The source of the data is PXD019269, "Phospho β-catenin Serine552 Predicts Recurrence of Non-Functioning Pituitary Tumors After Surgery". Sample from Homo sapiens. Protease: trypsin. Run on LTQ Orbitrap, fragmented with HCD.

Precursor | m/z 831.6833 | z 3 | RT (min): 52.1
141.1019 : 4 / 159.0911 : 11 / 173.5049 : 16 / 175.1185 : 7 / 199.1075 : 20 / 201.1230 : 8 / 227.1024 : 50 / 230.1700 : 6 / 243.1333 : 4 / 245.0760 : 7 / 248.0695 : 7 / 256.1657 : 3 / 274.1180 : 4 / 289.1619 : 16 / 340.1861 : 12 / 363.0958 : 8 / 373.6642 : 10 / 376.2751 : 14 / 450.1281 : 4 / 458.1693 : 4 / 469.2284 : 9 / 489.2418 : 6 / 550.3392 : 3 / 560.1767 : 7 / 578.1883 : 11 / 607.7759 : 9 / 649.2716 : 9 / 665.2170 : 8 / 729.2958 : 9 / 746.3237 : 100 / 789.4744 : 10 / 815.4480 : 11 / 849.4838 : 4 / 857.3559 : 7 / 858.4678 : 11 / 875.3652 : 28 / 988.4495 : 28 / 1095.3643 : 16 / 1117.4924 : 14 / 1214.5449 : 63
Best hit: C[+57.0215]SDSQSWEDIAPEIEPC[+57.0215]AENR
Assignment confidence: 99%
Modifications: carbamidomethylation on C1 and carbamidomethylation on C17
Molecular formula: C101H153N29O41S2
Intensity explained: 84%
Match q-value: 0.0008
Protein: TP53-binding protein 1 (TP53BP1, Q12888)
Neutral mass: 2492.028 Da
Stretches of unproven order: C1-S2, W7-D9, I10-A11, A18-E19
Annotation: 175.1185 -> y1 +R, 289.1619 -> y2 +N, 489.2418 -> y4 +AE, 649.2716 -> y5 +C[+57.0215], 746.3237 -> y6 +P, 373.6642 -> y6++, 875.3652 -> y7 +E, 988.4495 -> y8 +I, 1117.4924 -> y9 +E, 1214.5449 -> y10 +P, 607.7759 -> y10++, 248.0695 -> b2 +C[+57.0215]S, 363.0958 -> b3 +D, 450.1281 -> b4 +S, 578.1883 -> b5 +Q, 665.2170 -> b6 +S, 1095.3643 -> b9 +WED, 729.2958 -> y6-NH3, 857.3559 -> y7-H2O, 560.1767 -> b5-H2O, 199.1075 -> int(PE-CO), 227.1024 -> int(PE), 243.1333 -> int(EI), 245.0760 -> int(ED), 274.1180 -> int(SW), 340.1861 -> int(PEI), 458.1693 -> int(EPC[+57.0215]A), 469.2284 -> int(PEIE), 159.0911 -> imm W